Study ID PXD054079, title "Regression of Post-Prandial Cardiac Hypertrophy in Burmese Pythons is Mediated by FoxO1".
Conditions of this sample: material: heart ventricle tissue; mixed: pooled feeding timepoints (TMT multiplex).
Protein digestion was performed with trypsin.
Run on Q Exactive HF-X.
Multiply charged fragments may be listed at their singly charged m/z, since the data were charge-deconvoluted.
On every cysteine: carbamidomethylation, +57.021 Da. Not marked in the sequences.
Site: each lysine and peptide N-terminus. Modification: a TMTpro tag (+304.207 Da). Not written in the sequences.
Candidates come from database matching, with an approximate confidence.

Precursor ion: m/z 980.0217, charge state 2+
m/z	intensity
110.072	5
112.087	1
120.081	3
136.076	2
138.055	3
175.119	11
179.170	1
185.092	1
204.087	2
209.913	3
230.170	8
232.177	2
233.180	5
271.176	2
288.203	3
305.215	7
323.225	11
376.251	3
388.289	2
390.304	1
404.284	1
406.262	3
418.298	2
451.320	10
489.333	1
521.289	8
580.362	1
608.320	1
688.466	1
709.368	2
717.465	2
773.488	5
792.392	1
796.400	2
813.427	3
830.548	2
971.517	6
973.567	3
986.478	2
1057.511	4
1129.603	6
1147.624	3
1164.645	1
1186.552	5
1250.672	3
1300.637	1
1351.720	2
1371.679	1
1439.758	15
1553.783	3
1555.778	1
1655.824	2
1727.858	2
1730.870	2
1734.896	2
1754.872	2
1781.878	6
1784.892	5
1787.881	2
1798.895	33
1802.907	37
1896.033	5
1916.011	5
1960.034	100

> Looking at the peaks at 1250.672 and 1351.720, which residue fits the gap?
The gap is 101.048, which matches threonine (T), residue mass 101.048.

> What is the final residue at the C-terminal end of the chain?
R (arginine).

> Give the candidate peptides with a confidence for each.
TDSTSW[+3.9949]AELATTVIR 0.90

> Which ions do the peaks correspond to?
112.087,imm R-NH3
175.119,y1
271.176,y2-NH3
288.203,y2
305.215,cleaved tag
406.262,b1
521.289,b2
608.320,b3
709.368,b4
773.488,y7
796.400,b5
973.567,y9
986.478,b6
1057.511,b7
1186.552,b8
1250.672,y11
1351.720,y12
1553.783,y14

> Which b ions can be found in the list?
b1, b2, b3, b4, b5, b6, b7 and b8.

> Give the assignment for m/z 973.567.
At m/z 973.567 the ion is y9, which denotes the last 9 residues (AELATTVIR), charge 1+.

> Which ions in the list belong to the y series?
y1, y2, y7, y9, y11, y12 and y14.